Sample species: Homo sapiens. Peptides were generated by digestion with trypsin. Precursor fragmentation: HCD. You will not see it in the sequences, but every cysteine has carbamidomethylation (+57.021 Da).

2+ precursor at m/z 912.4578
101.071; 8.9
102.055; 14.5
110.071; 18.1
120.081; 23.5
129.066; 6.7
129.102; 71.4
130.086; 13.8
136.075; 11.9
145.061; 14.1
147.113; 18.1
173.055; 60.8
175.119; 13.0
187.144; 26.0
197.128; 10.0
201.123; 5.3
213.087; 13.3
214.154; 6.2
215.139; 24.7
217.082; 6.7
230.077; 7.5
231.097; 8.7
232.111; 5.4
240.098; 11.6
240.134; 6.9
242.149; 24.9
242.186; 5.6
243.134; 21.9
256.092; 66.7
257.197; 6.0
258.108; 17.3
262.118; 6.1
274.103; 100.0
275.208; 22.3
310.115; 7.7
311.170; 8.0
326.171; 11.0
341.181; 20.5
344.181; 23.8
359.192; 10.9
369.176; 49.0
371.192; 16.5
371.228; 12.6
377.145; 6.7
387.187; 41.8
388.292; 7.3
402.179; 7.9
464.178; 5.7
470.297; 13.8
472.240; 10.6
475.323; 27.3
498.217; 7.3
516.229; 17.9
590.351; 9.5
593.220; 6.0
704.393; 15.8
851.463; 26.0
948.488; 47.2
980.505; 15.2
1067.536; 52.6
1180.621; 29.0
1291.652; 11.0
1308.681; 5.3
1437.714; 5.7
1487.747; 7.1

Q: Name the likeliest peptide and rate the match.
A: [+43.0058]-ETLEQLSEFNDSLKK (almost certain, 99%)

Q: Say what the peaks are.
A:
y1: 147.113
y2: 275.208
y3: 388.292
y4: 475.323
y5: 590.351
y6: 704.393
y7: 851.463
y8: 980.505
y9: 1067.536
y10: 1180.621
y11: 1308.681
y12: 1437.714
b1: 173.055
b2: 274.103
b3: 387.187
b4: 516.229
y1-H2O: 129.102
y1-NH3: 130.086
y2-H2O: 257.197
y11-NH3: 1291.652
b2-H2O: 256.092
b3-H2O: 369.176
b4-H2O: 498.217
a1: 145.061
a3: 359.192
internal TL-CO: 187.144
internal TL-H2O: 197.128
internal LS: 201.123
internal QL-CO: 214.154
internal TL: 215.139
internal SE: 217.082
internal ND: 230.077
internal EQ-H2O: 240.098
internal QL: 242.149
internal LK: 242.186
internal LE: 243.134
internal EQ: 258.108
internal FN: 262.118
internal TLE-H2O: 326.171
internal TLE: 344.181
internal LEQ: 371.192
internal FND: 377.145
internal FNDS: 464.178
internal TLEQ: 472.240
Imm-Q: 101.071
Imm-E: 102.055
Imm-F: 120.081

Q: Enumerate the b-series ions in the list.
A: b1, b2, b3 and b4.

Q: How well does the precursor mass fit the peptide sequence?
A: A theoretical m/z of 912.4547 puts the error at +3.4 ppm.